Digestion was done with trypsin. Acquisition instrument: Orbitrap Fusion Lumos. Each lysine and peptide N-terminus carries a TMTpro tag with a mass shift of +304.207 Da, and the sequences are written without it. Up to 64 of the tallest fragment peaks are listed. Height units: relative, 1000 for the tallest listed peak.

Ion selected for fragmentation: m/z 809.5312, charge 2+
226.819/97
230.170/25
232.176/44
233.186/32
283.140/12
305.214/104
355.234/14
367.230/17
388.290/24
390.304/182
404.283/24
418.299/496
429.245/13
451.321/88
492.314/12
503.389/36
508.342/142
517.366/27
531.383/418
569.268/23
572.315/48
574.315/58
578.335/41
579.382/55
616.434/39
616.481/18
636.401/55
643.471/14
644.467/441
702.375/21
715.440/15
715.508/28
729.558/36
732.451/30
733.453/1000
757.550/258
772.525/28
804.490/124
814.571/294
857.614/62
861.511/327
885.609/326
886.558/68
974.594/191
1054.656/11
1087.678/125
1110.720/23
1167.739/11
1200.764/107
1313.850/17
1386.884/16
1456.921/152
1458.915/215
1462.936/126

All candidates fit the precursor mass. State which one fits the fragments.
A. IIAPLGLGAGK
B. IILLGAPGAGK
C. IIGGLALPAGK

Pick B, IILLGAPGAGK. b and y ions matched: 10 for A, 19 for B and 9 for C.

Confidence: 0.99
Ion assignments: 451.32 -> y1, 508.34 -> y2, 579.38 -> y3, 636.40 -> y4, 733.45 -> y5, 367.23 -> y5^2, 804.49 -> y6, 861.51 -> y7, 974.59 -> y8, 1087.68 -> y9, 1200.76 -> y10, 418.30 -> b1, 531.38 -> b2, 644.47 -> b3, 757.55 -> b4, 814.57 -> b5, 885.61 -> b6, 1110.72 -> b9, 1167.74 -> b10, 390.30 -> a1, 503.39 -> a2, 729.56 -> a4, 857.61 -> a6, 283.14 -> int. GAPG, 355.23 -> int. LLGA, 305.21 -> intact tag